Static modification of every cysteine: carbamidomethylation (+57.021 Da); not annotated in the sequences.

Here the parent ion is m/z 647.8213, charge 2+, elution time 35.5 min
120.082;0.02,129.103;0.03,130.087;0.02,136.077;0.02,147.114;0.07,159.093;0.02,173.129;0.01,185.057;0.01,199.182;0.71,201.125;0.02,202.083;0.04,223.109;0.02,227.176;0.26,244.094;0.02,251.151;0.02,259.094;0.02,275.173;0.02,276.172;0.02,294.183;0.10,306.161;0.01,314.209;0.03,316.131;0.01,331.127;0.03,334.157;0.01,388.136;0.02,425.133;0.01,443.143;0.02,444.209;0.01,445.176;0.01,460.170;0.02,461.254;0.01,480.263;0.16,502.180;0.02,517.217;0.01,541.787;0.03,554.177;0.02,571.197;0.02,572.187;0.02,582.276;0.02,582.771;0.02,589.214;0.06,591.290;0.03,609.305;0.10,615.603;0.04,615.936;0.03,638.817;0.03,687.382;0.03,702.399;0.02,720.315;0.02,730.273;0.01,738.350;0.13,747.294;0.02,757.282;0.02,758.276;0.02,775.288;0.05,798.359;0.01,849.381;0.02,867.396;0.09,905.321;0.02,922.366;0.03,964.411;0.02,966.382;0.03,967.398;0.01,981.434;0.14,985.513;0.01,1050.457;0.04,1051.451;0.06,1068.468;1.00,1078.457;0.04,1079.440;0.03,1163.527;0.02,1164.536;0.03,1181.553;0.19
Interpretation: ILSNQ(deam)EEWFK (98%)
Elemental formula: C60H87N13O19 | Monoisotopic mass: 1293.6241 Da | Cleavages seen: 9 of 9 | Organism: Homo sapiens | Stretches of unproven order: none
Peaks accounted for: {"immonium F": 120.082, "y1-H2O": 129.103, "y1-NH3": 130.087, "y1": 147.114, "immonium W": 159.093, "int(LS-CO)": 173.129, "a2": 199.182, "int(LS)": 201.125, "int(SN)": 202.083, "b2": 227.176, "int(NQ(deam))": 244.094, "int(Q(deam)E)": 259.094, "y2-H2O": 276.172, "y2": 294.183, "int(WF-CO)": 306.161, "b3": 314.209, "int(EW)": 316.131, "int(SNQ(deam))": 331.127, "int(WF)": 334.157, "int(Q(deam)EE)": 388.136, "int(LSNQ(deam))": 444.209, "int(EEW)": 445.176, "int(SNQ(deam)E)": 460.170, "y3": 480.263, "int(NQ(deam)EE)": 502.180, "y9-H2O^2": 582.276, "y9-NH3^2": 582.771, "y4-H2O": 591.290, "y4": 609.305, "precursor-H2O^2": 638.817, "y5": 738.350, "b7-NH3": 798.359, "y6-H2O": 849.381, "y6": 867.396, "y7-NH3": 964.411, "y7": 981.434, "y8-H2O": 1050.457, "y8-NH3": 1051.451, "y8": 1068.468, "y9-NH3": 1164.536, "y9": 1181.553}

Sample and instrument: Sample from Homo sapiens. Protease: trypsin. Acquired with HCD fragmentation.